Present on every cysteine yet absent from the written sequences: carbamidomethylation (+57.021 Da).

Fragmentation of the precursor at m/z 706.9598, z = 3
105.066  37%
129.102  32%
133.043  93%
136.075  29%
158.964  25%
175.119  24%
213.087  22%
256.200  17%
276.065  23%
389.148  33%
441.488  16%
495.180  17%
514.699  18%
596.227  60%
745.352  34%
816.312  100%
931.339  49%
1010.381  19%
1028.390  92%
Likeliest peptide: VKCDLEVSCPDGYTCCR - strong
Mods: only the fixed ones
Formula: C84H135N25O31S4
Calculated mass: 2117.8639 Da
Error: -3.0 ppm
Backbone bonds with an ion: 7 of 16
From protein: Progranulin (Grn, P23785)
Protein positions: 279-295
Taxon: Rattus norvegicus
Precursor neutral mass: 2117.858 Da
Cleavage: one end was not made by the enzyme
Fragment matches: 175.119 y1; 495.180 y3; 596.227 y4; 816.312 y6; 931.339 y7; 1028.390 y8; 514.699 y8²⁺; 745.352 b6; 1010.381 y8-H2O; 213.087 int(PD); 276.065 int(CD); 389.148 int(CDL); 133.043 imm(C(cam)); 136.075 imm(Y)

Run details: The sample was prepared from Rattus norvegicus. Digestion protease: trypsin.